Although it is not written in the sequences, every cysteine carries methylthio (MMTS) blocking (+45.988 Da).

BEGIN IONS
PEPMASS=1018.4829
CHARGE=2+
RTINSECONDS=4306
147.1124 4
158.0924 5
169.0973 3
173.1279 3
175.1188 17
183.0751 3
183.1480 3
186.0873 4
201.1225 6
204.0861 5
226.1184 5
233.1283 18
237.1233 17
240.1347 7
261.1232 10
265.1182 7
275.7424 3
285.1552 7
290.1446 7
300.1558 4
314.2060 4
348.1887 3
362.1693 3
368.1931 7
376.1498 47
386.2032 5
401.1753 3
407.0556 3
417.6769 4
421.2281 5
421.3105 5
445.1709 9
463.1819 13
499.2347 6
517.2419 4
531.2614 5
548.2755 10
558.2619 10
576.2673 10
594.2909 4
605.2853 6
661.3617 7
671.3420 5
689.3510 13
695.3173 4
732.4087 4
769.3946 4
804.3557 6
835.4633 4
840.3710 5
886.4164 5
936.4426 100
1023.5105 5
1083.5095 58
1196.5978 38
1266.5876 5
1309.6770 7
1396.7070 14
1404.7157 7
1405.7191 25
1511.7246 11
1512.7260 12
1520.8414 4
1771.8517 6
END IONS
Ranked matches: {"TYPYDSLLFPYASVEDR": "high"}
Formula: C95H134N20O30
Calculated monoisotopic mass: 2034.9575 Da
Error: -3.1 ppm
Matched intensity: 68%
Cleavages seen: 11 of 16
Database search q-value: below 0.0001
Species: Diaphorina citri
Order not fixed by the main ion series: T1-Y2, P10-A12, S13-E15
Marked peaks:
mz,ion
175.1188,y1
290.1446,y2
605.2853,y5
936.4426,y8
1083.5095,y9
1196.5978,y10
1309.6770,y11
1396.7070,y12
1511.7246,y13
1771.8517,y15
886.4164,y15++
265.1182,b2
362.1693,b3
840.3710,b7
158.0924,y1-NH3
401.1753,y3-H2O
237.1233,a2
173.1279,internal SL-CO
201.1225,internal SL
233.1283,internal YP-CO
261.1232,internal YP
314.2060,internal SLL
376.1498,internal PYD
463.1819,internal PYDS
576.2673,internal PYDSL
689.3510,internal PYDSLL
1512.7260,y13 13C
Likely interfering peptide: NAVTMLPGGGIGPELMSYVK (2+), giving y1 147.1124, b2 186.0873, b3 285.1552, b4 386.2032, b5 517.2419, y9 1023.5105, y14 1404.7157

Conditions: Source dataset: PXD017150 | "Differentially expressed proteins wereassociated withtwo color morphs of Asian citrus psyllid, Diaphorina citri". Organism(s): Diaphorina citri. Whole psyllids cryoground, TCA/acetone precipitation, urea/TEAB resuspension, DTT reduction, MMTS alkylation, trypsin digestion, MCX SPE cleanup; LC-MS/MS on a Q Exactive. Protease for the digest: trypsin. Source instrument: Q Exactive.